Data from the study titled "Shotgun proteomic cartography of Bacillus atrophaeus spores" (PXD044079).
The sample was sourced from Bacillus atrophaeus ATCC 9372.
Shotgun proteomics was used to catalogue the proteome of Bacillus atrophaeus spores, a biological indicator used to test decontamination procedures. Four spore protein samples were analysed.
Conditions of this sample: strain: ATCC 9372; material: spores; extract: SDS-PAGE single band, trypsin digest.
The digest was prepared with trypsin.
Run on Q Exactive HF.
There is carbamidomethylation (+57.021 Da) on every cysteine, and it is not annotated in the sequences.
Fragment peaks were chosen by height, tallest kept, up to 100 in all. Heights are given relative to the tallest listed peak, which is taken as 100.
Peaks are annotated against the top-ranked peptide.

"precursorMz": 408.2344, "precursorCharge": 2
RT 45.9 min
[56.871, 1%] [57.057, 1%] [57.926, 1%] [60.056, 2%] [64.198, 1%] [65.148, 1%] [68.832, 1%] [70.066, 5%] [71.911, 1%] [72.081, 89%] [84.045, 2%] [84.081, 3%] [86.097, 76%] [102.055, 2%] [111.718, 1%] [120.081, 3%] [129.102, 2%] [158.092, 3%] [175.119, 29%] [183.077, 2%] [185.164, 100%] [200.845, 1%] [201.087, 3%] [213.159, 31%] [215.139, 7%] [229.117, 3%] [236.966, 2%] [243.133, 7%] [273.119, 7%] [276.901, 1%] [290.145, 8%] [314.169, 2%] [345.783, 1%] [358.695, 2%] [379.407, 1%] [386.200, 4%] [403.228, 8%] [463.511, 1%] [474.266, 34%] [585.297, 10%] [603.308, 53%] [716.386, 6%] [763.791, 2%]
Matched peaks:
mz,ion
185.16,a2
72.08,immonium V
86.10,immonium L/I
603.31,y5
474.27,y4
213.16,b2
175.12,y1
585.30,y5-H2O
403.23,y3
290.15,y2
243.13,int(LE)
215.14,int(LE-CO)
273.12,y2-NH3
716.39,y6
386.20,y3-NH3
201.09,int(EA)
158.09,y1-NH3
229.12,int(ID)
84.05,immonium E-H2O
102.06,immonium E
314.17,int(LEA)
183.08,int(EA-H2O)
Ranked matches:
- VLEAIDR, 99%
Molecular formula: C35H62N10O12 | Precursor error: -0.8 ppm | Bonds covered: 6 of 6 | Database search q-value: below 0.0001 | Source protein: Catabolite control protein A (BATR1942_12680, A0ABM5M003) | Position in protein: 38-44 | Species: Bacillus atrophaeus | Precursor neutral mass: 814.454 Da | Stretches of unproven order: none